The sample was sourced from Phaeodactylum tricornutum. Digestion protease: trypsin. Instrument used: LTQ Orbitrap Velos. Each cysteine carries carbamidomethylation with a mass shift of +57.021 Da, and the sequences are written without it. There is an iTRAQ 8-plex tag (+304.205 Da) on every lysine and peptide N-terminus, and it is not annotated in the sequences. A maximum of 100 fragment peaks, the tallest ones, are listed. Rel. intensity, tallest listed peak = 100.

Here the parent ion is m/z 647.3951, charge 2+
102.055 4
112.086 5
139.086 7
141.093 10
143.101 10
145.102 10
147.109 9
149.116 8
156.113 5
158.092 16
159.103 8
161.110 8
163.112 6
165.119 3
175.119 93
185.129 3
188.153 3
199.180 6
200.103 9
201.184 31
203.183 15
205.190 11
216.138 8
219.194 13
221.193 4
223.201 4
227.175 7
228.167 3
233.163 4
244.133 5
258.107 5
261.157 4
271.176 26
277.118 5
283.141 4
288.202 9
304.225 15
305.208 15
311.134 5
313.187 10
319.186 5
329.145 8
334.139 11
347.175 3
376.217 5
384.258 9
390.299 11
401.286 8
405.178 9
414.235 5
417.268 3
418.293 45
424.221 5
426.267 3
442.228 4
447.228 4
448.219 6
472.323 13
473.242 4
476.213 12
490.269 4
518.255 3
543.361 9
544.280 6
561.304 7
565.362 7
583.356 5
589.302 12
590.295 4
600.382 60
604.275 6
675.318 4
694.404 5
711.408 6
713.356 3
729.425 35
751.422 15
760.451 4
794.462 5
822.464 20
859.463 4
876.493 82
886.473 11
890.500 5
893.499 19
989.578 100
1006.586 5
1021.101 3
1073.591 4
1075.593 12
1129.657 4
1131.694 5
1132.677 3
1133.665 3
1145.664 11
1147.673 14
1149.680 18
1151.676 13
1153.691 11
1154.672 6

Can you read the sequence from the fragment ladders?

The precursor has m/z 647.3951 and charge 2+, which gives a neutral mass of 1292.776 Da.

y-ion ladder, read starting at the C-terminus, from H2O plus a proton (19.018):
y1 175.119: +156.101 = R
y2 288.202: +113.083 = L/I
y3 401.286: +113.084 = L/I
y4 472.323: +71.037 = A
y5 543.361: +71.038 = A
y6 600.382: +57.021 = G
y7 729.425: +129.043 = E
y8 876.493: +147.068 = F
Whole peptide (MH+) minus the last y ion: 417.29 = L/I with the terminal +304.21

The b ladder begins at 1.007 (a proton) and is read from the N-terminus:
b1 418.293: +417.286 = L/I with the terminal +304.21
b2 565.362: +147.069 = F
b3 694.404: +129.042 = E
b4 751.422: +57.018 = G
b5 822.464: +71.042 = A
b6 893.499: +71.035 = A
b7 1006.586: +113.087 = L/I
Taking water and the last b ion from MH+ leaves 269.19 = a gap, perhaps L/I + R

Spectrum assigned to IFEGAALLR (calc. 1292.776 Da). The mass differences alone cannot distinguish L from I.

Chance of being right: 0.99
Peak assignments: 102.06 (immonium E), 112.09 (immonium R-NH3), 158.09 (y1-NH3), 175.12 (y1), 185.13 (int AL), 199.18 (int LL-CO), 200.10 (int GAA), 227.18 (int LL), 258.11 (int EGA), 271.18 (y2-NH3), 277.12 (int FE), 288.20 (y2), 313.19 (int GAAL), 329.15 (int EGAA), 334.14 (int FEG), 384.26 (y3-NH3), 390.30 (a1), 401.29 (y3), 405.18 (int FEGA), 418.29 (b1), 472.32 (y4), 543.36 (y5), 565.36 (b2), 583.36 (y6-NH3), 600.38 (y6), 694.40 (b3), 711.41 (y7-H2O), 729.43 (y7), 751.42 (b4), 822.46 (b5), 859.46 (y8-NH3), 876.49 (y8), 893.50 (b6), 1006.59 (b7)